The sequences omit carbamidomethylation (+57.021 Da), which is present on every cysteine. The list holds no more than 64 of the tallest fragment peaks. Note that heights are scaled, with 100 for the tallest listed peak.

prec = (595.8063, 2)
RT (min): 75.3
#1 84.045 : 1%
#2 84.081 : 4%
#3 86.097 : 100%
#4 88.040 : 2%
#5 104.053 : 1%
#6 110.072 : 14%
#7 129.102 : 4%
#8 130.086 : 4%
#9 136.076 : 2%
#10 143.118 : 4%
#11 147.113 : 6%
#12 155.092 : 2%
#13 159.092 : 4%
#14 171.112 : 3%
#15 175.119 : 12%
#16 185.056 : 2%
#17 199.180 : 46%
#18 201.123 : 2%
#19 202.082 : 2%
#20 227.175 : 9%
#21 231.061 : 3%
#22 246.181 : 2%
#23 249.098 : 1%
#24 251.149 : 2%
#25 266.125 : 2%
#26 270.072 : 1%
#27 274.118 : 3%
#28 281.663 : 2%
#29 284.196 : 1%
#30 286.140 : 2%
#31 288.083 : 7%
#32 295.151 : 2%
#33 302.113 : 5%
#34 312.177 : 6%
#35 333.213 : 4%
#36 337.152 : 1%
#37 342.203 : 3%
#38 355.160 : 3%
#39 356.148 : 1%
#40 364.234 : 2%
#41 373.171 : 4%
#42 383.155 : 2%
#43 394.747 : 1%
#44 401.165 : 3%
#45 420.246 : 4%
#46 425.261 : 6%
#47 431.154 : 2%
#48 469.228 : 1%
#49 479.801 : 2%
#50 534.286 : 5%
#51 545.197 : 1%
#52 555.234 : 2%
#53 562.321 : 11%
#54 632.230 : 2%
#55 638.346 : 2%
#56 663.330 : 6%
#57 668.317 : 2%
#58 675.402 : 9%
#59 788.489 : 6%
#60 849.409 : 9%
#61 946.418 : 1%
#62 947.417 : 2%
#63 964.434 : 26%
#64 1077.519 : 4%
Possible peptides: {"IIDWENSSVK": "secure, 99%"}
Formula: C53H83N13O18
Matched intensity: 66%
Order taken from the database: none
Peak labels:
84.05	imm E-H2O
84.08	imm K-NH3
86.10	imm L/I
88.04	imm D
129.10	y1-H2O
130.09	y1-NH3
147.11	y1
159.09	imm W
199.18	a2
202.08	int. NS
227.18	b2
246.18	y2
274.12	int. DW-CO
302.11	int. DW
333.21	y3
342.20	b3
420.25	y4
431.15	int. DWE
534.29	y5
545.20	int. DWEN
663.33	y6
849.41	y7
946.42	y8-H2O
947.42	y8-NH3
964.43	y8
1077.52	y9

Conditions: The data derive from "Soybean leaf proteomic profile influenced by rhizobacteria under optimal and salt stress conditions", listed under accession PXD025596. This one is from Glycine max. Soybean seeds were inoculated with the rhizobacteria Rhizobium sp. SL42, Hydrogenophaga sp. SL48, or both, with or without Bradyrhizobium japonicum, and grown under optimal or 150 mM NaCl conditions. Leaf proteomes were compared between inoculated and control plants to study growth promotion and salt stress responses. Recorded for this sample: material: leaf; setting: growth chamber, vermiculite; time: 28 days after planting. Digested with trypsin. Note that the instrument was Q Exactive HF.